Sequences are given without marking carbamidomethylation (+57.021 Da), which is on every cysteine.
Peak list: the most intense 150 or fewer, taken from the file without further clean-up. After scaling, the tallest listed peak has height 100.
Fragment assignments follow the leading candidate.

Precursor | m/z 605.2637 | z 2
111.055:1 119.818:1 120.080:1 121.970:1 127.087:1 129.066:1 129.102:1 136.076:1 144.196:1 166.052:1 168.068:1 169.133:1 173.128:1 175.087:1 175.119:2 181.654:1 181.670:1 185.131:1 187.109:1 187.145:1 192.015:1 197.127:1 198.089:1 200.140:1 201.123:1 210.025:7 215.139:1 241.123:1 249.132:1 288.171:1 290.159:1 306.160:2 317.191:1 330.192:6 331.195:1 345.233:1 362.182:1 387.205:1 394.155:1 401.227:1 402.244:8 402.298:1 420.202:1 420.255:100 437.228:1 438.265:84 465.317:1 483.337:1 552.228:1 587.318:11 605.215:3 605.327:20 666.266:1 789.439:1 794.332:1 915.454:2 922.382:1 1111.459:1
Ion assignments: 175.12 y1 +R, 306.16 y2 +M, 552.23 y4 +MD, 666.27 y5 +N, 794.33 y6 +Q, 922.38 y7 +Q, 129.10 a2
Proposed sequence: VGMQQNMDMR
Reliability: 0.90
Mods: none | Backbone bonds with an ion: 6 of 9 | Protein match: Magnesium transport protein CorA (corA, O50455) | Species: Mycobacterium tuberculosis | Precursor neutral mass: 1208.513 Da | Order not shown by the fragments: V1-M3, M7-D8

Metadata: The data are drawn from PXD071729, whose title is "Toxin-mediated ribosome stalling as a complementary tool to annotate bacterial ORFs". The sample was sourced from Mycobacterium tuberculosis H37Rv. Enzyme: trypsin. Run on Orbitrap Eclipse.